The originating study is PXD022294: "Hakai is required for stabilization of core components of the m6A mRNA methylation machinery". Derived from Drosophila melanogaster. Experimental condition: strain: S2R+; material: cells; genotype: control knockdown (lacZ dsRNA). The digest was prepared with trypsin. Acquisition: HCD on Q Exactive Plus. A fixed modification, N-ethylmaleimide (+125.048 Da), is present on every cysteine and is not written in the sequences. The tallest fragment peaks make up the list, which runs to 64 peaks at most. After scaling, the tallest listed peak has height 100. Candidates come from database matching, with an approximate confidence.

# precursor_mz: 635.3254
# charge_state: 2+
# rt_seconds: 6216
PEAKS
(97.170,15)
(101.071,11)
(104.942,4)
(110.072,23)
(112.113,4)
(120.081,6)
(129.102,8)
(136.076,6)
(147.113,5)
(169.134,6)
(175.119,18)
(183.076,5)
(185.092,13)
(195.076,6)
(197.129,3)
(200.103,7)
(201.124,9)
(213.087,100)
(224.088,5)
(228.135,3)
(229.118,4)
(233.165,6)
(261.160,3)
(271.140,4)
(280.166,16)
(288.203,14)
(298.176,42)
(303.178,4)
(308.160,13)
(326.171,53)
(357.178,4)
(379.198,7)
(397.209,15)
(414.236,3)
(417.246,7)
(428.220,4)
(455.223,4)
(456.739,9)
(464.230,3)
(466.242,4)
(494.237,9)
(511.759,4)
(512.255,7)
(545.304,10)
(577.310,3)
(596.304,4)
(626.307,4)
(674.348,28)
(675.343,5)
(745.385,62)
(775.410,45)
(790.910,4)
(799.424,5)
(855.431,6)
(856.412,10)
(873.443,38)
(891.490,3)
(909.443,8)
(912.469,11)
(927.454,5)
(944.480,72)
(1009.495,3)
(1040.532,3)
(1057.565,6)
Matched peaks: y1 +R at 175.12, y2 +I at 288.20, y3 +E at 417.25, y4 +Q at 545.30, y5 +E at 674.35, y6 +A at 745.39, y7 +Q at 873.44, y8 +A at 944.48, y9 +I at 1057.57, b2 +[+26.0157]-EG at 213.09, b3 +I at 326.17, b4 +A at 397.21, b6 +QA at 596.30, y7-H2O at 855.43, y7-NH3 at 856.41, y7-H2O²⁺ at 428.22, y8-NH3 at 927.45, y8-NH3²⁺ at 464.23, y9-NH3 at 1040.53, b2-H2O at 195.08, b3-H2O at 308.16, b4-H2O at 379.20, a2 at 185.09, a3 at 298.18, int. AQ at 200.10, int. AQA at 271.14, imm. Q at 101.07
Ranked matches:
1. [+26.0157]-EGIAQAEQEIR: 0.80
Neutral mass: 1268.636 Da